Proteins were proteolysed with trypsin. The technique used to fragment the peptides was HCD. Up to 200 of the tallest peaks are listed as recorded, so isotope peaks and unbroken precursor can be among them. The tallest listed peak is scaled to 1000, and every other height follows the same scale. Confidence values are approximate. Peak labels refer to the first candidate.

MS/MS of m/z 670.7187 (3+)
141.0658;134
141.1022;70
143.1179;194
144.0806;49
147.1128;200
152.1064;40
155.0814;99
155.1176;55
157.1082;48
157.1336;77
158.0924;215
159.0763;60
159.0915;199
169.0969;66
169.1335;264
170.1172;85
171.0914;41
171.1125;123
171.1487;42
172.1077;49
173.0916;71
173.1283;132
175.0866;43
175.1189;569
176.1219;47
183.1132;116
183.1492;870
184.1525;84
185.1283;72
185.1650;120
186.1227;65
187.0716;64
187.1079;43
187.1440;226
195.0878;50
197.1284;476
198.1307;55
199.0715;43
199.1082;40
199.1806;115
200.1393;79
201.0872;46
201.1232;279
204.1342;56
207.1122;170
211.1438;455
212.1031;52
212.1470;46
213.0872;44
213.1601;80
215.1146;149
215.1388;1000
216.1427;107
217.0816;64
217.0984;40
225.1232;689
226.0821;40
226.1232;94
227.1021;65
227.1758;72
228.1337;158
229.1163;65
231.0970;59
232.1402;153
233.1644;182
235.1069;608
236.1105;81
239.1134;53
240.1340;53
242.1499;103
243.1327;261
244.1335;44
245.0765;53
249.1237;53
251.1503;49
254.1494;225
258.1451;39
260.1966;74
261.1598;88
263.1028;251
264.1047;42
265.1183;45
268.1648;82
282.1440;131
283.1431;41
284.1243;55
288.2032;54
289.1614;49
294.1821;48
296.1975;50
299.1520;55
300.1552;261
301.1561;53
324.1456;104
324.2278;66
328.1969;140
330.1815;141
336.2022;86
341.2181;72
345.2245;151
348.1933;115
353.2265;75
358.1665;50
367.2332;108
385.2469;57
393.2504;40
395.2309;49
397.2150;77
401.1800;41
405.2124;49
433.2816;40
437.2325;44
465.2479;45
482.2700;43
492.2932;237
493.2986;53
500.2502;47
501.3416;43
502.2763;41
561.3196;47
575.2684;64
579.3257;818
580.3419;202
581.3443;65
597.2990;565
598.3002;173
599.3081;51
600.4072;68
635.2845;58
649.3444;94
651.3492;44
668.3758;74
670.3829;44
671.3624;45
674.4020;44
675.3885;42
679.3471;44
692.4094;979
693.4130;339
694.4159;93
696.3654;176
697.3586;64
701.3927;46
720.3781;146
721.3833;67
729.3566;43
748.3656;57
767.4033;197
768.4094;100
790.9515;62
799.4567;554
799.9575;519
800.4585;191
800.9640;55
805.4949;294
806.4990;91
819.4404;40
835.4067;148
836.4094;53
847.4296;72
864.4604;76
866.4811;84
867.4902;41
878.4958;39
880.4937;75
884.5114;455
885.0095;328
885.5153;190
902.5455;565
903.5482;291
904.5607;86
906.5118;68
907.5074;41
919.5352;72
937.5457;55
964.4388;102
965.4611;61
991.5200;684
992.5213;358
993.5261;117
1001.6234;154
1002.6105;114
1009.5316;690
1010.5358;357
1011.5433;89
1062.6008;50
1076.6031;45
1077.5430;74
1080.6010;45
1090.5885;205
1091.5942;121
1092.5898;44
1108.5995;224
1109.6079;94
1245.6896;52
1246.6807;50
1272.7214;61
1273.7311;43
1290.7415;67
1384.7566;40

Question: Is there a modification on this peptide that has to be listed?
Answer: None to report.

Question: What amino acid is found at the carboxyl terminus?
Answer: Arginine [R].

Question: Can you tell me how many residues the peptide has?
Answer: A total of 18 residues.

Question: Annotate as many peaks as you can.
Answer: 175.1189 [y1 +R], 232.1402 [y2 +G], 345.2245 [y3 +I], 492.2932 [y4 +F], 579.3257 [y5 +S], 692.4094 [y6 +I], 805.4949 [y7 +I], 902.5455 [y8 +P], 1001.6234 [y9 +V], 1245.6896 [y11 +ED], 701.3927 [y12 2+ +R], 799.4567 [y14 2+ +PV], 884.5114 [y16 2+ +GL], 243.1327 [b2 +EL], 300.1552 [b3 +G], 1009.5316 [b9], 1108.5995 [b10 +V], 157.1082 [y1-H2O], 158.0924 [y1-NH3], 215.1146 [y2-NH3], 328.1969 [y3-NH3], 561.3196 [y5-H2O], 674.4020 [y6-H2O], 675.3885 [y6-NH3], 1384.7566 [y12-NH3], 225.1232 [b2-H2O], 282.1440 [b3-H2O], 395.2309 [b4-H2O], 991.5200 [b9-H2O], 1090.5885 [b10-H2O], 215.1388 [a2], 1080.6010 [a10], 143.1179 [int LG-CO], 169.1335 [int PV-CO], 171.1125 [int LG], 173.1283 [int IS-CO], 183.1132 [int IS-H2O], 183.1492 [int LP-CO], 197.1284 [int PV], 199.1806 [int II-CO], 201.1232 [int IS], 207.1122 [int SF-CO], 211.1438 [int LP], 217.0816 [int ED-CO], 217.0984 [int SF-H2O], 227.1758 [int II], 233.1644 [int FI-CO], 235.1069 [int SF], 245.0765 [int ED], 261.1598 [int FI], 268.1648 [int GLP], 324.2278 [int PII], 330.1815 [int ISF-H2O], 348.1933 [int ISF], 367.2332 [int GLPV], 401.1800 [int RED], 405.2124 [int SFIG], 482.2700 [int PVRE], 500.2502 [int VRED], 597.2990 [int PVRED], 696.3654 [int PVREDV], 176.1219 [y1 M+1], 184.1525 [int LP-CO M+1], 198.1307 [int PV M+1], 212.1470 [int LP M+1], 216.1427 [a2 M+1], 236.1105 [int SF M+1], 244.1335 [b2 M+1], 301.1561 [b3 M+1], 493.2986 [y4 M+1], 598.3002 [int PVRED M+1], 599.3081 [int PVRED M+2], 693.4130 [y6 M+1], 694.4159 [y6 M+2], 799.9575 [y14 2+ M+1], 800.4585 [y14 2+ M+2], 800.9640 [y14 2+ M+3], 806.4990 [y7 M+1], 885.0095 [y16 2+ M+1], 885.5153 [y16 2+ M+2], 903.5482 [y8 M+1], 992.5213 [b9-H2O M+1], 993.5261 [b9-H2O M+2], 1010.5358 [b9 M+1], 1011.5433 [b9 M+2], 1091.5942 [b10-H2O M+1], 1092.5898 [b10-H2O M+2], 1109.6079 [b10 M+1]

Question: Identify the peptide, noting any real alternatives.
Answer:
- ELGLPVREDVPIISFIGR (99%)

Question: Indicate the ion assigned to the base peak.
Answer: The ion a2 gives the peak at m/z 215.1388; it corresponds to the first 2 residues (EL), charge 1+, minus CO.

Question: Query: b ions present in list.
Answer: b2, b3, b9 and b10.

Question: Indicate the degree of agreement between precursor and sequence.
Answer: Calculated m/z: 670.7176; error: +1.6 ppm.